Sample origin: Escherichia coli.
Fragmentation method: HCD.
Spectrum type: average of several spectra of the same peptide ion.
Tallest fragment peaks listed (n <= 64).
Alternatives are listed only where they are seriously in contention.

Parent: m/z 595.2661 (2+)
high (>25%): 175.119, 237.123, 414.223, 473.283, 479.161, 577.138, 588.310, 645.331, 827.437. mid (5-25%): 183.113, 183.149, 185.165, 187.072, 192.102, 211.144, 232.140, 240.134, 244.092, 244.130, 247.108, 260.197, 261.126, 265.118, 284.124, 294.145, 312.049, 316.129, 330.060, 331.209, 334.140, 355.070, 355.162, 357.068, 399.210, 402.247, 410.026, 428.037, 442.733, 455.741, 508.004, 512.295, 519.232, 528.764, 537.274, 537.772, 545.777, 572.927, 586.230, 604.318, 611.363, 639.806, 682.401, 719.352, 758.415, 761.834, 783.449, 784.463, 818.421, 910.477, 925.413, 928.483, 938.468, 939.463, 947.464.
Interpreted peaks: 175.119 is y1 +R, 232.140 is y2 +G, 331.209 is y3 +V, 402.247 is y4 +A, 473.283 is y5 +A, 588.310 is y6 +D, 645.331 is y7 +G, 758.415 is y8 +L, 925.413 is y9 +S(+79.97), 265.118 is b2 +YT, 827.437 is y9-H3PO4, 414.223 is y9-H3PO4²⁺, 928.483 is y10-H3PO4, 247.108 is b2-H2O, 334.140 is b3-H3PO4, 237.123 is a2, 187.072 is int. DA, 244.092 is int. GDA
Best candidate: YTS(+79.97)LGDAAVGR 99%
Chemical formula: C47H77N14O20P
Calculated monoisotopic mass: 1188.5176 Da
Matched intensity: 46%
Taxon: Escherichia coli